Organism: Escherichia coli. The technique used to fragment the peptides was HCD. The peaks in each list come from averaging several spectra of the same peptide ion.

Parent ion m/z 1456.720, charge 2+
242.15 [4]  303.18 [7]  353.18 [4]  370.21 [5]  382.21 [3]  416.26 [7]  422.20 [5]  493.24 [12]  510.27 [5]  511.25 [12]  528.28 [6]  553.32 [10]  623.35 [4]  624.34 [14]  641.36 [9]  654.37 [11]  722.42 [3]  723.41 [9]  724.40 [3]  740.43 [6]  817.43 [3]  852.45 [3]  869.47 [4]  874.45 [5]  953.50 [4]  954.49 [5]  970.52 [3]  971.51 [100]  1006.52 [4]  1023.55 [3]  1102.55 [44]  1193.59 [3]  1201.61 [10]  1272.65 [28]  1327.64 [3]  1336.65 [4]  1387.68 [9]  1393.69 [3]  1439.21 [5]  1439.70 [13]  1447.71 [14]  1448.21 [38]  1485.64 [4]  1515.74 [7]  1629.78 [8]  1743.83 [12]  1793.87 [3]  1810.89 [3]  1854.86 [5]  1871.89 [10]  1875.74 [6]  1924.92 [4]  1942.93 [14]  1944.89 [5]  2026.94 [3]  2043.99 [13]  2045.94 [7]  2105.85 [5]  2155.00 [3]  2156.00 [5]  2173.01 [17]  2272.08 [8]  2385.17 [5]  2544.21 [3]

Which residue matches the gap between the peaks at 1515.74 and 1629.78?
Gap 114.04: asparagine (N), residue mass 114.04.

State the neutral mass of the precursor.
Neutral mass = 2 × (m/z − 1.00728) = 2911.425 Da.

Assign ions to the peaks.
y2 (303.18); y3 (416.26); y4 (553.32); y5 (654.37); y6 (817.43); y7 (874.45); y8 (971.51); y9 (1102.55); y10 (1201.61); y11 (1272.65); y12 (1387.68); y13 (1515.74); y14 (1629.78); y15 (1743.83); y16 (1871.89); y17 (1942.93); y19 (2173.01); y20 (2272.08); y21 (2385.17); b2 (242.15); b3 (370.21); b5 (528.28); b6 (641.36); b7 (740.43); b8 (869.47); b9 (970.52); b17 (1810.89); y16-NH3 (1854.86); y18-NH3 (2026.94); y19-H2O (2155.00); y19-NH3 (2156.00); y24-NH3^2+ (1327.64); b3-NH3 (353.18); b5-H2O (510.27); b5-NH3 (511.25); b6-H2O (623.35); b6-NH3 (624.34); b7-H2O (722.42); b7-NH3 (723.41); b8-NH3 (852.45); b9-NH3 (953.50); b10-H2O (1023.55); b17-NH3 (1793.87); b18-NH3 (1924.92); precursor-H2O^2+ (1447.71); precursor-NH3^2+ (1448.21); b7-NH3 iso1 (724.40); b9-NH3 iso1 (954.49)

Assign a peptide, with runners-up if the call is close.
QLQSALVETAQNNQDAVMPGYTHLQR
Conf.: secure, 99%
Not ruled out: none

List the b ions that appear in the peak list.
b2, b3, b5, b6, b7, b8, b9 and b17.

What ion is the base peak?
m/z 971.51 is labelled y8, which refers to the last 8 residues (PGYTHLQR), charge 1+.

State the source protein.
Argininosuccinate lyase (argH, P11447), residues 134 to 159.

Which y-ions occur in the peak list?
y2, y3, y4, y5, y6, y7, y8, y9, y10, y11, y12, y13, y14, y15, y16, y17, y19, y20 and y21.